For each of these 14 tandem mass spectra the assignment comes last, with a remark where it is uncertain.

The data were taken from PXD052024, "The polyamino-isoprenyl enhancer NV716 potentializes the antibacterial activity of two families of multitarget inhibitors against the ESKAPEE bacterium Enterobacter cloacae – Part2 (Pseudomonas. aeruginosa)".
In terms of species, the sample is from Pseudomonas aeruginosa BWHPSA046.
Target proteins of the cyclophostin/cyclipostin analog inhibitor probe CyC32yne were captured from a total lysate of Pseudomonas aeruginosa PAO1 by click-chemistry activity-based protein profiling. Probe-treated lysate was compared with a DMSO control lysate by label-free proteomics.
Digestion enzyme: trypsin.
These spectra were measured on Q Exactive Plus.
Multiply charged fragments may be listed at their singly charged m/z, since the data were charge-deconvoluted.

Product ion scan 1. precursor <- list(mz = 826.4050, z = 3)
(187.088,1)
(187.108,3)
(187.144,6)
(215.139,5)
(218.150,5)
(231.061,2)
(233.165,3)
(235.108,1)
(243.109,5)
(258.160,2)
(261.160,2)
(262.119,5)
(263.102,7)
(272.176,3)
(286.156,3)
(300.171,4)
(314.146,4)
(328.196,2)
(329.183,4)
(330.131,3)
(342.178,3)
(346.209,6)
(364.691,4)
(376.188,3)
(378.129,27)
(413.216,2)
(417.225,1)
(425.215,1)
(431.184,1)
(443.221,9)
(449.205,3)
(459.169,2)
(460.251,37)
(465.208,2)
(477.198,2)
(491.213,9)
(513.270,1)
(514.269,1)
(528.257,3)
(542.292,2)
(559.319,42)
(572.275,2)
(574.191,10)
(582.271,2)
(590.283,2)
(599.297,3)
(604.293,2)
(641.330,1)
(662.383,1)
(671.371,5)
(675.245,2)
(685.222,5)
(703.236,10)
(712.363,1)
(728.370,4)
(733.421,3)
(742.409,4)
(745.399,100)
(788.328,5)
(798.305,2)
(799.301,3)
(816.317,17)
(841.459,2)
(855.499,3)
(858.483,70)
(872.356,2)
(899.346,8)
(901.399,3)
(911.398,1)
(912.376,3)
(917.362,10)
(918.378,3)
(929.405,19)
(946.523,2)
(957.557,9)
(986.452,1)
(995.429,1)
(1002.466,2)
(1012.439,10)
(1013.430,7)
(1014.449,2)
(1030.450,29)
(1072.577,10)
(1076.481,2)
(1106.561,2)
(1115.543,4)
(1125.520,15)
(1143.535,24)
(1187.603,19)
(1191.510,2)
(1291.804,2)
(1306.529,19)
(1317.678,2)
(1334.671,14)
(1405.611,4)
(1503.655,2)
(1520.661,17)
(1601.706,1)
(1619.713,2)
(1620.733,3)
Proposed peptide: LTPSNC(cam)DELLFDDVIWVNQAK 99%
Modified residues: carbamidomethylation on C6 | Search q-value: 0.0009 | Neutral mass: 2476.193 Da
Assigned peaks:
187.144 a_2
215.139 b_2
218.150 y_2
231.061 internal DD
233.165 internal LF-CO
235.108 internal FD-CO
243.109 internal NQ
258.160 internal WV-CO
261.160 internal LF
263.102 internal FD
272.176 internal IW-CO
286.156 internal WV
300.171 internal IW
314.146 internal NQA
328.196 y_3-H2O
329.183 y_3-NH3
330.131 internal DDV
342.178 internal VNQ
346.209 y_3
364.691 y_6-NH3^2
376.188 internal LFD
378.129 internal FDD
413.216 internal VNQA
443.221 y_4-NH3
459.169 internal PSNC(cam)
460.251 y_4
477.198 internal FDDV
491.213 internal LFDD
513.270 b_5
514.269 internal DVIW
528.257 internal WVNQ
542.292 y_5-NH3
559.319 y_5
574.191 internal PSNC(cam)D
703.236 internal PSNC(cam)DE
728.370 y_6-NH3
745.399 y_6
788.328 b_7
841.459 y_7-NH3
858.483 y_7
917.362 b_8
957.557 y_8
1012.439 b_9-H2O
1013.430 b_9-NH3
1030.450 b_9
1072.577 y_9
1115.543 a_10
1125.520 b_10-H2O
1143.535 b_10
1187.603 y_10
1334.671 y_11
1520.661 b_13
1601.706 b_14-H2O
1619.713 b_14

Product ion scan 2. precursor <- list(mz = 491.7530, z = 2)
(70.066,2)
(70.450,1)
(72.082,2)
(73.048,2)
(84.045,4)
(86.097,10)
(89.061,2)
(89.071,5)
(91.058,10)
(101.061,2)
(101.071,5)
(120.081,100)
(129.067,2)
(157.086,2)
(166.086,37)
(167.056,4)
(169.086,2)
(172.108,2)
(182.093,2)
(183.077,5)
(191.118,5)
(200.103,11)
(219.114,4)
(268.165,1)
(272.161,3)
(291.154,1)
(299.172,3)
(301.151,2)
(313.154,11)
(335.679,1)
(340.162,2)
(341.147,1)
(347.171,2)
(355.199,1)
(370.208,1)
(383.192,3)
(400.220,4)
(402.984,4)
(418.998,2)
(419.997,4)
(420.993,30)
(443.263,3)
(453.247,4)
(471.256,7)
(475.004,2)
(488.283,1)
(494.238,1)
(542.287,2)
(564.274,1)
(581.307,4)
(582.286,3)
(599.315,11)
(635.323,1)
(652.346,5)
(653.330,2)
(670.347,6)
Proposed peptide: AQTGIQAFF 98%
Modified residues: none | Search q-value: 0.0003 | Neutral mass: 981.491 Da
Assigned peaks:
84.045 imm. Q-NH3
86.097 imm. L/I
101.071 imm. Q
120.081 imm. F
166.086 y_1
172.108 a_2
182.093 b_2-H2O
183.077 b_2-NH3
191.118 internal AF-CO
200.103 b_2
219.114 internal AF
272.161 internal TGI
299.172 internal GIQ
301.151 b_3
313.154 y_2
340.162 b_4-H2O
341.147 b_4-NH3
347.171 internal QAF
370.208 internal GIQA
400.220 internal QTGI
443.263 a_5
453.247 b_5-H2O
471.256 b_5
494.238 y_4-H2O
581.307 b_6-H2O
582.286 b_6-NH3
599.315 b_6
652.346 b_7-H2O
653.330 b_7-NH3
670.347 b_7

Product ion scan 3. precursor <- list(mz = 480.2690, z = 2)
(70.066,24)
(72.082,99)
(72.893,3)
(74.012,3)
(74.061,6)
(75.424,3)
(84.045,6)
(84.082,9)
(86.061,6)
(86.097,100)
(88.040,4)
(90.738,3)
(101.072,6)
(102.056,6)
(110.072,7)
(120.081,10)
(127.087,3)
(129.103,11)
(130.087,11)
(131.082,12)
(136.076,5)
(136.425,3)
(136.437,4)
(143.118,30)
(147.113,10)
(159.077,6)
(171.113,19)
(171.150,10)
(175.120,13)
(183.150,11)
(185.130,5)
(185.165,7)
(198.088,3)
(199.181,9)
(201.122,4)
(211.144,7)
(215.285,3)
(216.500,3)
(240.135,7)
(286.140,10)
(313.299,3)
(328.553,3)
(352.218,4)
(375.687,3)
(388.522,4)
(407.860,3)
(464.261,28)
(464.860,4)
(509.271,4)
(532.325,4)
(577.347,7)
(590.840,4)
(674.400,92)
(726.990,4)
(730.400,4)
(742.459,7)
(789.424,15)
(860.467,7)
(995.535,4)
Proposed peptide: VADPLAAFR 99%
Modified residues: none | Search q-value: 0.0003 | Neutral mass: 958.523 Da
Assigned peaks:
70.066 imm. P
72.082 imm. V
86.097 imm. L/I
88.040 imm. D
120.081 imm. F
143.118 a_2
171.113 b_2
175.120 y_1
183.150 internal PL-CO
185.130 internal LA
211.144 internal PL
286.140 b_3
464.261 y_4
577.347 y_5
674.400 y_6
789.424 y_7
860.467 y_8

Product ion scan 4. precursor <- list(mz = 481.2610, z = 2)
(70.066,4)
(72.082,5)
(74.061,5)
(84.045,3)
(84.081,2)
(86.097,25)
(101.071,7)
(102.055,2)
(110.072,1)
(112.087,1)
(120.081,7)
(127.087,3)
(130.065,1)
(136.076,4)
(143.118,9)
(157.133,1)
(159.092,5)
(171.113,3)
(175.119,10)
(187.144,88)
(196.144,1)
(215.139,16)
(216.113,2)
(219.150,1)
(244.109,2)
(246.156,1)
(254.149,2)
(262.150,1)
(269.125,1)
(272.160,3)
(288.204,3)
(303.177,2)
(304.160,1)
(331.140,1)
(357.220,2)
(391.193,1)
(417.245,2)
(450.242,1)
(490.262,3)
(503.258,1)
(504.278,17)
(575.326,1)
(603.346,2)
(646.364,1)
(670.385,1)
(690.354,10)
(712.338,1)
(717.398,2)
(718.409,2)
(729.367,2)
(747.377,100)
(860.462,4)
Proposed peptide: TLGWSLER 99%
Modified residues: none | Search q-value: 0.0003 | Neutral mass: 960.507 Da
Assigned peaks:
74.061 a_1
84.045 imm. E-H2O
86.097 imm. L/I
102.055 imm. E
112.087 imm. R-NH3
143.118 internal LG-CO
159.092 imm. W
171.113 internal LG
175.119 y_1
187.144 a_2
215.139 b_2
216.113 internal GW-CO
244.109 internal GW
254.149 b_3-H2O
272.160 b_3
304.160 y_2
331.140 internal GWS
417.245 y_3
504.278 y_4
690.354 y_5
729.367 y_6-H2O
747.377 y_6
860.462 y_7

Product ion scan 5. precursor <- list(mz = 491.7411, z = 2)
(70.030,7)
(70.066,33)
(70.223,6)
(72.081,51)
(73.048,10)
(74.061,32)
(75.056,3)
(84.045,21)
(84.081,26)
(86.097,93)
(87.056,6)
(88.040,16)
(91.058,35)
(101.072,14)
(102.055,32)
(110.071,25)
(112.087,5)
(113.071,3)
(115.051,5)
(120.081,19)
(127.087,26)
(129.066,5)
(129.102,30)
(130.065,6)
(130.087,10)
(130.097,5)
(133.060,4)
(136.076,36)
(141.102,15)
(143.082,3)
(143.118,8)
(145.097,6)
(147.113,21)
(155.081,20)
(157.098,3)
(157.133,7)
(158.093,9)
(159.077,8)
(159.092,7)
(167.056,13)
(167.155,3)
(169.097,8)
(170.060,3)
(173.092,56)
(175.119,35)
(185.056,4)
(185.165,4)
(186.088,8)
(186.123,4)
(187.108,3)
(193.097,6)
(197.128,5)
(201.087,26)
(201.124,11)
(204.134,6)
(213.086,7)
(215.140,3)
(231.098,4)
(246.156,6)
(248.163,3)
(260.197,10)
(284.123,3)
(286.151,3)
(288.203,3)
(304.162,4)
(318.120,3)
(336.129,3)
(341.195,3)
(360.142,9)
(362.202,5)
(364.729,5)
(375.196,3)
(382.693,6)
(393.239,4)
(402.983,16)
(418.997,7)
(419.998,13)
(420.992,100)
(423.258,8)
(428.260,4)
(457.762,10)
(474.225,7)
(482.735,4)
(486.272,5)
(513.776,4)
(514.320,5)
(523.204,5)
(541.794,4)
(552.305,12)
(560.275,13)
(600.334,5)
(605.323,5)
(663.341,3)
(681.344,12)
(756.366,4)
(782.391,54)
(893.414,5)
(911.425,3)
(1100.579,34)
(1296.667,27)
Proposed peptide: AETEEYLK 99%
Modified residues: none | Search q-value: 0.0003 | Neutral mass: 981.468 Da
Assigned peaks:
74.061 imm. T
84.045 imm. E-H2O
84.081 imm. K-NH3
86.097 imm. L/I
102.055 imm. E
129.102 y_1-H2O
130.087 y_1-NH3
136.076 imm. Y
147.113 y_1
173.092 a_2
201.087 b_2
260.197 y_2
284.123 b_3-H2O
360.142 internal ETE
382.693 y_6-H2O^2
423.258 y_3
482.735 parent-H2O^2
523.204 internal TEEY
552.305 y_4
663.341 y_5-H2O
681.344 y_5
782.391 y_6
893.414 y_7-H2O
911.425 y_7

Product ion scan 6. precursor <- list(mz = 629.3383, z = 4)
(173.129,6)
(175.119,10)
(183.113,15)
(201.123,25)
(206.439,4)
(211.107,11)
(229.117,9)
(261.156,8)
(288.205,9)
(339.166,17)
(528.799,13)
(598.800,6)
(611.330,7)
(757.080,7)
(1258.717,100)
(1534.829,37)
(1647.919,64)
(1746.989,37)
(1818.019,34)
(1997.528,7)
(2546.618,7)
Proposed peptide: EVQDGPAAVIGLRPGDVITHLDNK 90%
Modified residues: none | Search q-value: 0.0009 | Neutral mass: 2513.324 Da
Assigned peaks:
201.123 a_2
211.107 b_2-H2O
229.117 b_2
261.156 y_2
339.166 b_3-H2O
1534.829 y_14
1647.919 y_15
1746.989 y_16
1818.019 y_17

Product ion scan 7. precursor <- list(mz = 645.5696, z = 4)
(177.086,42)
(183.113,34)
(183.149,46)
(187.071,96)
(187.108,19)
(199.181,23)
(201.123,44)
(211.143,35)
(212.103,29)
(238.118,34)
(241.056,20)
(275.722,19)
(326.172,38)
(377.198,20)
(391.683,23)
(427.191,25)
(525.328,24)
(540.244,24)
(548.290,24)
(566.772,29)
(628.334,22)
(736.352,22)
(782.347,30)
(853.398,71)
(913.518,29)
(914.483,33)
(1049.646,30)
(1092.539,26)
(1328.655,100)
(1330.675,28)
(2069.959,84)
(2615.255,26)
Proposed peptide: DALPLDVVVHSHDTAGVASM(ox)C(cam)QLK 60% or another sequence or form 40%
Neutral mass: 2578.249 Da
Assigned peaks:
187.071 b_2
326.172 internal PLD
391.683 y_6^2
427.191 y_7^2
548.290 y_4
782.347 y_6
853.398 y_7
2069.959 y_19

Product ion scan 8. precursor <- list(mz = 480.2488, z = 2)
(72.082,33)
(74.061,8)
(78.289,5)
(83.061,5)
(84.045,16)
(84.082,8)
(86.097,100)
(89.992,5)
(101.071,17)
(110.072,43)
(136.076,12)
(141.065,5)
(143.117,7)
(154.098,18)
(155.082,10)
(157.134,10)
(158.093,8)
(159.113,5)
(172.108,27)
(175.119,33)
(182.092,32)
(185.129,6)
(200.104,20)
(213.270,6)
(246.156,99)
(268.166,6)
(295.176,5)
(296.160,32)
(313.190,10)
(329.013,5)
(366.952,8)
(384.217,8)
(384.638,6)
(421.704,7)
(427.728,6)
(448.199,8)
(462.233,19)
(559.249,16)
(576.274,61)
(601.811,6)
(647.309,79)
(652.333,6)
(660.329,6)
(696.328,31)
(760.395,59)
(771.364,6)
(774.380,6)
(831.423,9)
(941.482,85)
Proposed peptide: QALANTDAR 99%
Modified residues: none | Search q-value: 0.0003 | Neutral mass: 958.483 Da
Assigned peaks:
74.061 imm. T
84.045 imm. Q-NH3
86.097 imm. L/I
101.071 a_1
157.134 internal AL-CO
158.093 y_1-NH3
172.108 a_2
175.119 y_1
182.092 b_2-H2O
185.129 internal AL
200.104 b_2
246.156 y_2
295.176 b_3-H2O
296.160 b_3-NH3
313.190 b_3
384.217 b_4
462.233 y_4
559.249 y_5-NH3
576.274 y_5
647.309 y_6
696.328 b_7-H2O
760.395 y_7
831.423 y_8

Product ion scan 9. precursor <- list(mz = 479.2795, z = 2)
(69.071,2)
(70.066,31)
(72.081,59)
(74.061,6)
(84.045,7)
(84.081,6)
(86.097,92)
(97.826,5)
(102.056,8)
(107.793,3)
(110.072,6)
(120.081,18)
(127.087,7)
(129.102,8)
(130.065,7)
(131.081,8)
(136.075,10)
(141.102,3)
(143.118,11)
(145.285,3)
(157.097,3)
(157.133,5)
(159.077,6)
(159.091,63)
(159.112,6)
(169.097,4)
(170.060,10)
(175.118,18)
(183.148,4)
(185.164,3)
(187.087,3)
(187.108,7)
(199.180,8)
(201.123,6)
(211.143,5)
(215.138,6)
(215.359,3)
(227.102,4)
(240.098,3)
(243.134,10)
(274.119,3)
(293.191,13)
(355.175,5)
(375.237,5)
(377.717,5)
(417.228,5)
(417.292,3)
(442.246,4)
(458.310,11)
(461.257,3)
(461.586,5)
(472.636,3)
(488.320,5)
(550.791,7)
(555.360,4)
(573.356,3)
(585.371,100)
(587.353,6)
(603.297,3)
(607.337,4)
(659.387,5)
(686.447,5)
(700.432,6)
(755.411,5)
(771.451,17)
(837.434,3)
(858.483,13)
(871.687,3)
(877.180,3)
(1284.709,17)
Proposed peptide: VSWPLTVR 99%
Modified residues: none | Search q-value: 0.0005 | Neutral mass: 956.544 Da
Assigned peaks:
70.066 imm. P
72.081 imm. V
74.061 imm. T
86.097 imm. L/I
159.091 imm. W
159.112 a_2
169.097 b_2-H2O
175.118 y_1
183.148 internal PL-CO
187.108 b_2
201.123 internal TV
211.143 internal PL
215.138 internal LT
274.119 internal SW
293.191 y_5^2
355.175 b_3-H2O
375.237 y_3
377.717 y_6-NH3^2
488.320 y_4
585.371 y_5
771.451 y_6
858.483 y_7

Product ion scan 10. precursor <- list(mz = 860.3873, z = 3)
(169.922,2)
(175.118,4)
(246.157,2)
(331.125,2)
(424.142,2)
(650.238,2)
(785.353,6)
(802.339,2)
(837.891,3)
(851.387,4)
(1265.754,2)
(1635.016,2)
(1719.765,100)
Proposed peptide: M(ox)C(cam)M(ox)PQQTPTPMIDRSQVEQNR 30% or M(ox)C(cam)MPQQTPTPM(ox)IDRSQVEQNR 20% or MC(cam)M(ox)PQQTPTPM(ox)IDRSQVEQNR 10% or another sequence or form 40%
Same sequence; the site is what is uncertain.
Neutral mass: 2578.140 Da
Assigned peaks, taking the likeliest candidate:
175.118 y_1
1719.765 b_14

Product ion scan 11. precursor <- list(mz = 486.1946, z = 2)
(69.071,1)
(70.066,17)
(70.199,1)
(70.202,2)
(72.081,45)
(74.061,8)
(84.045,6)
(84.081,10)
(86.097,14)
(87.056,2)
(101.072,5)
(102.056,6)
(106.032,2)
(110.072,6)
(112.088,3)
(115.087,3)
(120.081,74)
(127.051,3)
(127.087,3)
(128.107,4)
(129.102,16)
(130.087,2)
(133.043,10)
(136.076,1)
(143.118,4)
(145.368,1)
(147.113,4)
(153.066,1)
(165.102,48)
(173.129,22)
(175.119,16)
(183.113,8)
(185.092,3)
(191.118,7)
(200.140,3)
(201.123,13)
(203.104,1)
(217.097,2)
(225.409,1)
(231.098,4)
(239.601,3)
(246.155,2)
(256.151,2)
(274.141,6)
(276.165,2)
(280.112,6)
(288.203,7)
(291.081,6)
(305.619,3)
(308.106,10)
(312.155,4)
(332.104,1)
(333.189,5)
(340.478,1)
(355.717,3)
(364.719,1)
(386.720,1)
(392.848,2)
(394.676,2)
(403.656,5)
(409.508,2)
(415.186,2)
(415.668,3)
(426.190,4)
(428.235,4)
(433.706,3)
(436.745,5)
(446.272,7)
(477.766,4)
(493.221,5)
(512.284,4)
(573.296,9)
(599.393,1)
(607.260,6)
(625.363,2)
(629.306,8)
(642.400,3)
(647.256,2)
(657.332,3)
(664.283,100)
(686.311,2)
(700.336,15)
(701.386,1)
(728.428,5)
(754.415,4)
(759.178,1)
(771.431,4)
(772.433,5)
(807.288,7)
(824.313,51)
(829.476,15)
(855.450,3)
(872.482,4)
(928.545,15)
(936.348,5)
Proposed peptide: FC(cam)GNC(cam)GTR 99%
Modified residues: carbamidomethylation on C2 and carbamidomethylation on C5 | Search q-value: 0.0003 | Neutral mass: 970.375 Da
Assigned peaks:
74.061 imm. T
87.056 imm. N
112.088 imm. R-NH3
120.081 imm. F
133.043 imm. C(cam)
175.119 y_1
276.165 y_2
280.112 a_2
308.106 b_2
332.104 internal C(cam)GN
333.189 y_3
403.656 y_7-H2O^2
493.221 y_4
607.260 y_5
647.256 y_6-NH3
664.283 y_6
807.288 y_7-NH3
824.313 y_7

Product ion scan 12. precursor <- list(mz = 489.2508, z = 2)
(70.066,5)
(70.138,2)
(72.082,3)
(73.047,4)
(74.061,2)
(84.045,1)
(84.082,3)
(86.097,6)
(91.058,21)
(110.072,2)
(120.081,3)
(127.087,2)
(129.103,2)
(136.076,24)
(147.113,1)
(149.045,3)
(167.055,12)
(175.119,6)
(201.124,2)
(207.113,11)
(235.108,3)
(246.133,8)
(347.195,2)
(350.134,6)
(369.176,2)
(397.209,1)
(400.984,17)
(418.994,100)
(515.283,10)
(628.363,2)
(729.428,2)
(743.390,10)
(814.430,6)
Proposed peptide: YADLPAAEK 99%
Modified residues: none | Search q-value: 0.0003 | Neutral mass: 976.487 Da
Assigned peaks:
70.066 imm. P
84.045 imm. E-H2O
84.082 imm. K-NH3
86.097 imm. L/I
129.103 y_1-H2O
136.076 imm. Y
147.113 y_1
207.113 a_2
235.108 b_2
347.195 y_3
350.134 b_3
369.176 internal PAAE
397.209 internal ADLP
515.283 y_5
628.363 y_6
743.390 y_7
814.430 y_8

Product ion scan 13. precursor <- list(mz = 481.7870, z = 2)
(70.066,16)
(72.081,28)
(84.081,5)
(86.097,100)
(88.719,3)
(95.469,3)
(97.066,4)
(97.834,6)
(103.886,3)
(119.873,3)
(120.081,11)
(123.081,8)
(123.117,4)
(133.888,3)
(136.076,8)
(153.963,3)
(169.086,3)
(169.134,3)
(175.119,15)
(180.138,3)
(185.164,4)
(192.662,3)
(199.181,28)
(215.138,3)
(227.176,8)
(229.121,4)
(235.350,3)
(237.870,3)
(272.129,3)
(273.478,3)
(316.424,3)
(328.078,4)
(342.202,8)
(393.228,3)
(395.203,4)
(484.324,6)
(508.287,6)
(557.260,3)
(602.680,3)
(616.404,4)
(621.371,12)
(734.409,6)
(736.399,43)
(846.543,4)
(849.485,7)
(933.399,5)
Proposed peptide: LLDLLGYR 99%
Modified residues: none | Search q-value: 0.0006 | Neutral mass: 961.559 Da
Assigned peaks:
86.097 imm. L/I
136.076 imm. Y
175.119 y_1
199.181 a_2
227.176 b_2
229.121 internal LD
342.202 b_3
395.203 y_3
508.287 y_4
621.371 y_5
736.399 y_6
849.485 y_7

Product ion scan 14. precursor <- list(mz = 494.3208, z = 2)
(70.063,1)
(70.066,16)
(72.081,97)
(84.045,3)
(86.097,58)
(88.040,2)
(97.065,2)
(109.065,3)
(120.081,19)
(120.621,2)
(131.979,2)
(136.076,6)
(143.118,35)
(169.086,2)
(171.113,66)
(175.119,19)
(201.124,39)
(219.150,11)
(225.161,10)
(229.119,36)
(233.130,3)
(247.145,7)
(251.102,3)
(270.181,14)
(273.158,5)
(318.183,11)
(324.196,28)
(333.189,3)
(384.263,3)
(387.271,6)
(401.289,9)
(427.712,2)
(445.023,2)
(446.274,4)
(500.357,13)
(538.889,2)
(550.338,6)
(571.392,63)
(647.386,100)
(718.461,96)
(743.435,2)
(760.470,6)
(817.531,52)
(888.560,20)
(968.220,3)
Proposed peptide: VAVFAVLLR 99%
Modified residues: none | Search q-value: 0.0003 | Neutral mass: 986.627 Da
Assigned peaks:
72.081 imm. V
86.097 imm. L/I
120.081 imm. F
143.118 a_2
171.113 b_2
175.119 y_1
219.150 internal VF-CO
247.145 internal VF
270.181 b_3
318.183 internal AVF
384.263 y_3-NH3
401.289 y_3
500.357 y_4
571.392 y_5
718.461 y_6
817.531 y_7
888.560 y_8